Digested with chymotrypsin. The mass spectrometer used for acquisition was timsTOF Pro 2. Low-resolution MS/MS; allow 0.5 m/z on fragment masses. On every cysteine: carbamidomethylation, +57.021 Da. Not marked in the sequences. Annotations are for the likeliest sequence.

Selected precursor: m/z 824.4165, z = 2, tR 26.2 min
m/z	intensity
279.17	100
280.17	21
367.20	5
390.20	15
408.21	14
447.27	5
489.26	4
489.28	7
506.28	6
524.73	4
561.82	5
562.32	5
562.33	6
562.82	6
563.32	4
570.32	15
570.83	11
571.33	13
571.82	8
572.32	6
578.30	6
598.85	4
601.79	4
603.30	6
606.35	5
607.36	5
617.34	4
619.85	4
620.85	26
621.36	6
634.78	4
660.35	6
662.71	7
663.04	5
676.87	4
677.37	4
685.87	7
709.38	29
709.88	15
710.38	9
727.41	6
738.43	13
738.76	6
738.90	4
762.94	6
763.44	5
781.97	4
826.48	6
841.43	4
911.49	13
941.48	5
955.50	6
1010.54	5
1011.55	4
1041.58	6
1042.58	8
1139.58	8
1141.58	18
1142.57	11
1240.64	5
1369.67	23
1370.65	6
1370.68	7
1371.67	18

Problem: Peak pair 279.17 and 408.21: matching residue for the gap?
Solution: Difference 129.04, in line with glutamate (E) (residue mass 129.04).

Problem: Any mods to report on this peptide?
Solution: No, there is none to report.

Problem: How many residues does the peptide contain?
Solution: 15 amino acid residues.

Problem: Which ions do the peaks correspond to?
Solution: {"279.17": "y2", "408.21": "y3", "606.35": "y5", "617.34": "y11²⁺", "709.38": "y13²⁺", "826.48": "b8", "941.48": "b9", "1042.58": "b10", "1141.58": "b11", "1240.64": "b12", "620.85": "b12²⁺", "1369.67": "b13", "390.20": "y3-H2O", "489.28": "y4-H2O", "1142.57": "b11 M+1", "1370.65": "b13 M+1"}

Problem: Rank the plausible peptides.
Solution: VMPSPKVSDTVVEPY
ID confidence: 0.99
Lower-ranked matches: -